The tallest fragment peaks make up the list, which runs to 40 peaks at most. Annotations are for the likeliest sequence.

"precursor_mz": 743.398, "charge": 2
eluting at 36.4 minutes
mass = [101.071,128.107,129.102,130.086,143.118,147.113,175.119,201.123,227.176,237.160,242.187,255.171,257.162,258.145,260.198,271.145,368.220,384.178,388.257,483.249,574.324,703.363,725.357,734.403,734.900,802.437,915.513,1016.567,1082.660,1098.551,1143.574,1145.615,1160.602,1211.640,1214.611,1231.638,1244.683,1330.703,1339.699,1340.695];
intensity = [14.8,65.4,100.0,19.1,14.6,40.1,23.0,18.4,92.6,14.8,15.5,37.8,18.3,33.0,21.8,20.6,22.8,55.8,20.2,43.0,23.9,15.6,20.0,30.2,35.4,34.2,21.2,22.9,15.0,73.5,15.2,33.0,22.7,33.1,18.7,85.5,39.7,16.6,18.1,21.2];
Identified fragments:
m/z 147.113: y1
m/z 388.257: y3
m/z 1160.602: y10
m/z 1231.638: y11
m/z 1330.703: y12
m/z 255.171: b2
m/z 1098.551: b10
m/z 1211.640: b11
m/z 1339.699: b12
m/z 129.102: y1-H2O
m/z 130.086: y1-NH3
m/z 257.162: y2-H2O
m/z 258.145: y2-NH3
m/z 1143.574: y10-NH3
m/z 1214.611: y11-NH3
m/z 237.160: b2-H2O
m/z 483.249: b9-H2O^2+
m/z 128.107: a1
m/z 227.176: a2
m/z 734.403: precursor-H2O^2+
m/z 734.900: precursor-NH3^2+
m/z 101.071: immonium Q
m/z 1340.695: b12 isotope
Hits:
#1 (+42.01)-IVASDLRGEDLQK	0.75
Precursor neutral mass: 1484.781 Da

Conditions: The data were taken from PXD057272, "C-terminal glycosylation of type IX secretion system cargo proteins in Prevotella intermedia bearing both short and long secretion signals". The biological material was derived from Prevotella intermedia ATCC 25611 = DSM 20706. The sample: strain: ATCC 25611; medium: brain-heart infusion and tryptic soy broth with hemin, vitamin K and cysteine; time: 24 h growth. Digestion enzyme: trypsin. Spectra from Orbitrap Fusion Lumos.